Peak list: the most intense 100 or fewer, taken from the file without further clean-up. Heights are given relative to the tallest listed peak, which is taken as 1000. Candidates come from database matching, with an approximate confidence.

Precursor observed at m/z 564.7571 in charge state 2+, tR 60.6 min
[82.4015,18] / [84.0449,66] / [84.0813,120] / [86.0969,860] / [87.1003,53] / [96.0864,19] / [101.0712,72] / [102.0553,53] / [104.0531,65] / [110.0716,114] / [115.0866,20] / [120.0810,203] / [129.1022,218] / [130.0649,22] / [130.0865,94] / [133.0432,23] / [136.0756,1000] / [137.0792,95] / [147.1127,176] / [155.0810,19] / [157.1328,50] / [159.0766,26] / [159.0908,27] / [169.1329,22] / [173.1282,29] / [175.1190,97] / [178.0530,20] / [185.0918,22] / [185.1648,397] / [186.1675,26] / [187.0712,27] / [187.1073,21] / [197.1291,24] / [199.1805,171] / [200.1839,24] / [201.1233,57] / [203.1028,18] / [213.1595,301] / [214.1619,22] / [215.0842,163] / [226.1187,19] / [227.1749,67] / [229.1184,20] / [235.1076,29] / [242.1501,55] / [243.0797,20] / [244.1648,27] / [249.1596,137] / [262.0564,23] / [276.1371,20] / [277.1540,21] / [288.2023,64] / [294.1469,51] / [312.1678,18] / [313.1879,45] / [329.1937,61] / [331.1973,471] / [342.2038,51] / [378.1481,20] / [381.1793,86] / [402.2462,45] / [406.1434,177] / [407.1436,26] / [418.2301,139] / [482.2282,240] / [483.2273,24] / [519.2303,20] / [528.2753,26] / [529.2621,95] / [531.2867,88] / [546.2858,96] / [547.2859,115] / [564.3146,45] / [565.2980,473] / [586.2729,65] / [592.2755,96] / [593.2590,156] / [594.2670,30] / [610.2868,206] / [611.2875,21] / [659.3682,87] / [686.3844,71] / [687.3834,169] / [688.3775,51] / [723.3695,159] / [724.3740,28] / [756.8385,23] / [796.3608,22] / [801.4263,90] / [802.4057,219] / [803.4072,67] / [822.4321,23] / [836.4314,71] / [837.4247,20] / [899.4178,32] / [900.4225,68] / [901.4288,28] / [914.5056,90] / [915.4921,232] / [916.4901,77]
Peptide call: C(+39.99)VYLQTSM(+15.99)K, probability 0.75
Fragment assignments:
| m/z | ion |
|---|---|
| 147.1127 | y1 +K |
| 294.1469 | y2 +M(+15.99) |
| 381.1793 | y3 +S |
| 482.2282 | y4 +T |
| 610.2868 | y5 +Q |
| 723.3695 | y6 +L |
| 243.0797 | b2 +C(+39.99)V |
| 406.1434 | b3 +Y |
| 519.2303 | b4 +L |
| 129.1022 | y1-H2O |
| 130.0865 | y1-NH3 |
| 276.1371 | y2-H2O |
| 418.2301 | y4-CH4SO |
| 546.2858 | y5-CH4SO |
| 592.2755 | y5-H2O |
| 593.2590 | y5-NH3 |
| 659.3682 | y6-CH4SO |
| 822.4321 | y7-CH4SO |
| 215.0842 | a2 |
| 378.1481 | a3 |
| 84.0449 | Imm-Q-NH3 |
| 84.0813 | Imm-K-NH3 |
| 86.0969 | Imm-L/I |
| 101.0712 | Imm-Q |
| 104.0531 | Imm-M |
| 136.0756 | Imm-Y |
| 87.1003 | Imm-L/I iso1 |
| 137.0792 | Imm-Y iso1 |
| 407.1436 | b3 iso1 |
| 483.2273 | y4 iso1 |
| 594.2670 | y5-NH3 iso1 |
| 611.2875 | y5 iso1 |
| 724.3740 | y6 iso1 |

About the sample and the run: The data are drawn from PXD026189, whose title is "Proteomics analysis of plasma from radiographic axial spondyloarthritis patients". Taxon: Homo sapiens. Sample conditions: material: depleted plasma; time: baseline; treatment: none (pre-treatment); clinical group: axial spondyloarthritis, responder. Proteins were subjected to digestion with trypsin. These spectra were measured on Q Exactive HF.